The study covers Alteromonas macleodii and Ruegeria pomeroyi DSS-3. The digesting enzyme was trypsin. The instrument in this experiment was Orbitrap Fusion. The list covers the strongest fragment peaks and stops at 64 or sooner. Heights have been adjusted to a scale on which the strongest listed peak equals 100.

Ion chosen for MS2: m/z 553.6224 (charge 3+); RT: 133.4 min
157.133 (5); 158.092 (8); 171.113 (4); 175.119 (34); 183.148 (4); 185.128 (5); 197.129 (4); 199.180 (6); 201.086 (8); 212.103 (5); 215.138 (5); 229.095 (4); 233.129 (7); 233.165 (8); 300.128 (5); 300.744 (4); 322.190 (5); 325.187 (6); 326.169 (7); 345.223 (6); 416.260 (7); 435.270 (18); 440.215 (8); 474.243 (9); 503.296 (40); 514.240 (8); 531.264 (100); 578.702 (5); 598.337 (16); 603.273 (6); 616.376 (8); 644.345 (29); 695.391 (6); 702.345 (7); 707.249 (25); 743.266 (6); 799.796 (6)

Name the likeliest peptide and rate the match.
NPIDYVLAEIGGNAGR (prob. 99%)

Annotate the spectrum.
157.13 -> int(LA-CO), 158.09 -> y1-NH3+, 171.11 -> int(IG), 175.12 -> y1+, 185.13 -> int(LA), 201.09 -> int(AE), 212.10 -> b2+, 229.10 -> int(GGN), 300.13 -> int(GGNA), 325.19 -> b3+, 326.17 -> int(PID), 440.22 -> b4+, 474.24 -> y5+, 514.24 -> y6-NH3+, 531.26 -> y6+, 603.27 -> b5+, 644.35 -> y7+, 702.35 -> b6+

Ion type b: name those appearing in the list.
b2, b3, b4, b5 and b6.

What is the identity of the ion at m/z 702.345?
What appears at m/z 702.345 is b6+, namely the first 6 residues (NPIDYV), charge 1+.